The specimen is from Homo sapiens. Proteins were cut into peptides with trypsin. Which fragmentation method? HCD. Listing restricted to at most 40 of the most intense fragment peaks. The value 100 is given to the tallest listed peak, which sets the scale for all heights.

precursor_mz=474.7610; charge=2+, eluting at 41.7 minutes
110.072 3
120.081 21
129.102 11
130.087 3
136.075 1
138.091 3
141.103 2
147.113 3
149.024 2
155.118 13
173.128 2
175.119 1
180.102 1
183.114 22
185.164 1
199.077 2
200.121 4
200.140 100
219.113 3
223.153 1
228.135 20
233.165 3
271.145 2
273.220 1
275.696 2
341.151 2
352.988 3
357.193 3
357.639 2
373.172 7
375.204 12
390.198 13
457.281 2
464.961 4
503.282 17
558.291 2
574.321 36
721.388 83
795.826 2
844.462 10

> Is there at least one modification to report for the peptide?
No, nothing to report.

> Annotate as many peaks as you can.
147.113	y1+ +K
390.198	y3+ +NE
503.282	y4+ +I
574.321	y5+ +A
721.388	y6+ +F
228.135	b2+ +NL
375.204	b3+ +F
129.102	y1-H2O+
130.087	y1-NH3+
373.172	y3-NH3+
357.193	b3-H2O+
200.140	a2+
219.113	internal FA
120.081	Imm-F

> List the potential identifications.
NLFAINEK - 0.99

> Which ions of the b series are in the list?
b2 and b3.

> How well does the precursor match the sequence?
The calculated m/z comes out at 474.7611, for an error of -0.2 ppm.

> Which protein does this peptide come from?
Protocadherin Fat 4 (FAT4, Q6V0I7), residues 938 to 945.